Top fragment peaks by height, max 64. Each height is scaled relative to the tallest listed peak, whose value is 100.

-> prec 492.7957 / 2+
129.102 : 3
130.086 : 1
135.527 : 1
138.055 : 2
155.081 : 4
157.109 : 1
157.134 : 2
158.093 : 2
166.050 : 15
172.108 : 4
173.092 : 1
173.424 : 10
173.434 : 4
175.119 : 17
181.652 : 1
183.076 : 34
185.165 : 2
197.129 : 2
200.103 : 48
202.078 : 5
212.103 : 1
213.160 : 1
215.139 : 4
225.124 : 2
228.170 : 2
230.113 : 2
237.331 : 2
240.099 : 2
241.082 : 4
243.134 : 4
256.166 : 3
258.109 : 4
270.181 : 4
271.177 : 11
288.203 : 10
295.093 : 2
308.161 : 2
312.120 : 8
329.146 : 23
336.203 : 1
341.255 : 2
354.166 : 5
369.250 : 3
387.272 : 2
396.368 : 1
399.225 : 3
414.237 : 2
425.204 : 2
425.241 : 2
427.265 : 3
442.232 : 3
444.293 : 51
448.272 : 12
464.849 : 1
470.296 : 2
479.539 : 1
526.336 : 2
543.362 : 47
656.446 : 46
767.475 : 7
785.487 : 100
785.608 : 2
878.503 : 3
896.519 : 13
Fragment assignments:
- 157.109: y1-H2O
- 158.093: y1-NH3
- 172.108: a2
- 175.119: y1
- 183.076: b2-NH3
- 185.165: internal LV-CO
- 200.103: b2
- 213.160: internal LV
- 215.139: internal EL-CO
- 225.124: internal EL-H2O
- 230.113: internal QE-CO
- 240.099: internal QE-H2O
- 243.134: internal EL
- 256.166: internal VGV
- 258.109: internal QE
- 270.181: internal LVG
- 271.177: y2-NH3
- 288.203: y2
- 312.120: b3-NH3
- 329.146: b3
- 369.250: internal LVGV
- 387.272: y3
- 399.225: internal ELVG
- 414.237: a4
- 425.204: b4-NH3
- 427.265: y4-NH3
- 442.232: b4
- 444.293: y4
- 448.272: y8-H2O++
- 526.336: y5-NH3
- 543.362: y5
- 656.446: y6
- 767.475: y7-H2O
- 785.487: y7
- 896.519: y8-NH3
Suggested sequence: AQELVGVIR
P(correct): 99%
Modified residues: none
Formula: C43H77N13O13
Theoretical neutral mass: 983.5764 Da
Explained intensity: 85%
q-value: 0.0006
Precursor neutral mass: 983.577 Da

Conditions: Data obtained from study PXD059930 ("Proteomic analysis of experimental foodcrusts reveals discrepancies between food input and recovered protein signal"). Proteins were digested with trypsin. Fragmentation was carried out by HCD, with Orbitrap Fusion as the instrument.